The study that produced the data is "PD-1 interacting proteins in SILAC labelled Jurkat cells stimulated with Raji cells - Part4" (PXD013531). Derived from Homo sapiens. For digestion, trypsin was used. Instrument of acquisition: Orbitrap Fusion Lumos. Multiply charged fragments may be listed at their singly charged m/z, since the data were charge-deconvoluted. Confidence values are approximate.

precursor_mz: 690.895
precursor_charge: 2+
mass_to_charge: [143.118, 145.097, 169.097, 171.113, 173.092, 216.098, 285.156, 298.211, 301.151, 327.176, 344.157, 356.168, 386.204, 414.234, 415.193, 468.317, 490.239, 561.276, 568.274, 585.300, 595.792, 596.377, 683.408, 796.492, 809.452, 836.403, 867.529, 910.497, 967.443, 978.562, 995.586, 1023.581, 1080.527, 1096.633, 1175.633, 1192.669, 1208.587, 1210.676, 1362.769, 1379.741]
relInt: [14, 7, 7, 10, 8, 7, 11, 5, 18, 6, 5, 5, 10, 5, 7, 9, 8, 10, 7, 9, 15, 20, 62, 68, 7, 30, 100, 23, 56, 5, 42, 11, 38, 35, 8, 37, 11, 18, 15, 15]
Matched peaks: 143.118: a2 | 171.113: b2 | 216.098: internal-NT | 285.156: b3 | 298.211: y2 | 301.151: internal-TQA | 344.157: internal-NTQ | 386.204: b4 | 414.234: internal-TQAL | 415.193: internal-NTQA | 468.317: y4 | 568.274: b6-17 | 585.300: b6 | 596.377: y6 | 683.408: y7 | 796.492: y8 | 867.529: y9 | 978.562: y10-17 | 995.586: y10 | 1096.633: y11 | 1192.669: y12-18 | 1210.676: y12
Peptide: AVNTQALSGAGILR[+10.0083]
Assignment confidence: near certain, 99%
PTMs: a heavy SILAC label on R14; Share of listed intensity explained: 64%; Cleavages seen: 9 of 13; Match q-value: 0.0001; Species: Homo sapiens; Stretches of unproven order: A1-V2, G9-A10, G11-I12, L13-R14